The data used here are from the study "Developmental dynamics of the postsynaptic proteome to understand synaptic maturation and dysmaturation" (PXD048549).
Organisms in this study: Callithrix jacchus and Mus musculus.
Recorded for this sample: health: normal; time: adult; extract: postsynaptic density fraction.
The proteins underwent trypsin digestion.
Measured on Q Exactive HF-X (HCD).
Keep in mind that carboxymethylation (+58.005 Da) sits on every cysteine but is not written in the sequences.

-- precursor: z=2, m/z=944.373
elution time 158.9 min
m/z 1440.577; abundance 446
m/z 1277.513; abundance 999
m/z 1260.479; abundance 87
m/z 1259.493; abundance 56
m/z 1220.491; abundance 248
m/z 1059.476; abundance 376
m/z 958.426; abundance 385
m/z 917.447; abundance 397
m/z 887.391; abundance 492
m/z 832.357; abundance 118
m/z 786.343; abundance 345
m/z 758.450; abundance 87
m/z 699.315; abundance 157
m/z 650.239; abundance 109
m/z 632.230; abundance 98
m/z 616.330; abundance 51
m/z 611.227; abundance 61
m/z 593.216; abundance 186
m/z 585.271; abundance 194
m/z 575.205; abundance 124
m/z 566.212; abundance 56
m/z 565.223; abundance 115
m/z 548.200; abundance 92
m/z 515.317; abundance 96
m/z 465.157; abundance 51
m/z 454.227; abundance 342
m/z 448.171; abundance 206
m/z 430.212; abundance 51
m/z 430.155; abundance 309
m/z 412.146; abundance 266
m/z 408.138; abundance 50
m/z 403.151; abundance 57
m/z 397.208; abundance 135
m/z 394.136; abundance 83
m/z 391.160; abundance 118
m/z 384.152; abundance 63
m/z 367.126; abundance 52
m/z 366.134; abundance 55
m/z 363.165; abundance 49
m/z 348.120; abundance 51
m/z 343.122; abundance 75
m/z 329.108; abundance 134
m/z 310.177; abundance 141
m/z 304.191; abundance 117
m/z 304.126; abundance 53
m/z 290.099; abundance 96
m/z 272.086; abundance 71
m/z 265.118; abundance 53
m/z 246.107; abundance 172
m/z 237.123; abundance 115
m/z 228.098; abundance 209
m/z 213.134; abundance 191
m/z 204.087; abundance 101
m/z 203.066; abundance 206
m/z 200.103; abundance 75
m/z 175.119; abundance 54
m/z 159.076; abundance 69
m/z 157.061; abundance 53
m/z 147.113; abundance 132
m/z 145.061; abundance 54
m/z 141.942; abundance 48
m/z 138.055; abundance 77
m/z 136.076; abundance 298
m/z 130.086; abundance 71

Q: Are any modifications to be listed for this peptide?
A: None.

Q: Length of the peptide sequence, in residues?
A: The peptide is 18 residues long.

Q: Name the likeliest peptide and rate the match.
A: SDSGTYGCTATSNMGSYK, near certain, 99%

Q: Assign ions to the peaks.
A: 147.11: y1 +K; 310.18: y2 +Y; 397.21: y3 +S; 454.23: y4 +G; 585.27: y5 +M; 699.32: y6 +N; 786.34: y7 +S; 887.39: y8 +T; 958.43: y9 +A; 1059.48: y10 +T; 1220.49: y11 +C; 1277.51: y12 +G; 1440.58: y13 +Y; 203.07: b2 +SD; 290.10: b3 +S; 448.17: b5 +GT; 611.23: b6 +Y; 130.09: y1-17; 1259.49: y12-18; 1260.48: y12-17; 272.09: b3-18; 329.11: b4-18; 430.16: b5-18; 593.22: b6-18; 650.24: b7-18; 145.06: internal SG; 159.08: internal GT; 228.10: internal SGT-18; 237.12: internal TY-28; 246.11: internal SGT; 265.12: internal TY; 136.08: imm. Y

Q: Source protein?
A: Cell adhesion molecule 3 (CADM3, F7D5N0, Callithrix jacchus), residues 522 to 539.

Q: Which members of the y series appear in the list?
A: y1, y2, y3, y4, y5, y6, y7, y8, y9, y10, y11, y12 and y13.